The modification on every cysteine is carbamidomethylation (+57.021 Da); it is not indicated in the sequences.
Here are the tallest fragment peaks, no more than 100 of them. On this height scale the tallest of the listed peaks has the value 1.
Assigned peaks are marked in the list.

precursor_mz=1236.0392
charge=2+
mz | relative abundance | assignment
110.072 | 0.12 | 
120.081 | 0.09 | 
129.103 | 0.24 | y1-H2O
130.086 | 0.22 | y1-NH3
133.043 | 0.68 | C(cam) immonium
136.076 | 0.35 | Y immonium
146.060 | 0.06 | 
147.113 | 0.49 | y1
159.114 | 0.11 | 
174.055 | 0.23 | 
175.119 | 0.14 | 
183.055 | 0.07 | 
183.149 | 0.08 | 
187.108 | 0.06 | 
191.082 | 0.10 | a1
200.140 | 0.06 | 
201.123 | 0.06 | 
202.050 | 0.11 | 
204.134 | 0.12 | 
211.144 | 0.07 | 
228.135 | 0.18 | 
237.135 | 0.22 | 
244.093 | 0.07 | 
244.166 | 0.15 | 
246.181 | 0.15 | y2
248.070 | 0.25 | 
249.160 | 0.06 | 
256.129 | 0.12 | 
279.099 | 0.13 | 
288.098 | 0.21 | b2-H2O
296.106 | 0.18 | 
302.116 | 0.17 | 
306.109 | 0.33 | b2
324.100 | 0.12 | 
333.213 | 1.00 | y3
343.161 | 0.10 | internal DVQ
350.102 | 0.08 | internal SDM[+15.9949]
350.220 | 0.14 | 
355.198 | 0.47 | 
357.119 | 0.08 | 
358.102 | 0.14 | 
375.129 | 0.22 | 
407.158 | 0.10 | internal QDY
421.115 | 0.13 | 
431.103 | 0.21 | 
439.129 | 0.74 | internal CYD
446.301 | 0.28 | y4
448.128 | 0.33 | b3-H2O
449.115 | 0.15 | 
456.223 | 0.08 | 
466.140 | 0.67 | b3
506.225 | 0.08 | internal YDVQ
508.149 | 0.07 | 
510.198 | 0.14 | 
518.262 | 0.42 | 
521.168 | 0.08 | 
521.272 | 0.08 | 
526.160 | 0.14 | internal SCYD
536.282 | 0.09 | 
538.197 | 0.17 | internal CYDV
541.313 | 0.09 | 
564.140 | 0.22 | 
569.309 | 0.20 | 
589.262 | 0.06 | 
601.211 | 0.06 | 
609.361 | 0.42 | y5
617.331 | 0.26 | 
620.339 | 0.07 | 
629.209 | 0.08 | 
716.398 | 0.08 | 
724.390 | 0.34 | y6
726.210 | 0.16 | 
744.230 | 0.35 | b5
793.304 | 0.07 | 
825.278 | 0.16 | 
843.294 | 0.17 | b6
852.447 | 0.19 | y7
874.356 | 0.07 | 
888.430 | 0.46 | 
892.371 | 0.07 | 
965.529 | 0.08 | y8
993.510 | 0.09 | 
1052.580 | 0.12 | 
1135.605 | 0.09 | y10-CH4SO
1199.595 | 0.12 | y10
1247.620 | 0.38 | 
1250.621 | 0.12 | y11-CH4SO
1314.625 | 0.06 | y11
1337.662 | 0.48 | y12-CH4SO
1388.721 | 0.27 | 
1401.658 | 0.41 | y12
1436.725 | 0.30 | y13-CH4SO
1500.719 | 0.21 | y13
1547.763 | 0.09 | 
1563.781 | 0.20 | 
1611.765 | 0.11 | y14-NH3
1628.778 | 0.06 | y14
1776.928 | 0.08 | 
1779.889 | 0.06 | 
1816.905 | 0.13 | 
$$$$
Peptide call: W[+31.9898]SCYDVQVSDM[+15.9949]SLQDYISVK
P(correct): 90%
Modified residues: dioxidation on W1 and oxidation on M11; Molecular formula: C106H159N25O39S2; Bond coverage: 16 of 19

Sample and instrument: The study covers Spodoptera frugiperda and Trichoplusia ni. The sample: strain: Sf21; material: cells; extract: tryptic peptides, high pH reversed-phase prefractionated; method: MaxQuant Andromeda peak list, HCD FTMS. Enzyme: trypsin. The peak lists were processed by MaxQuant, which moves fragments of known charge to their 1+ m/z.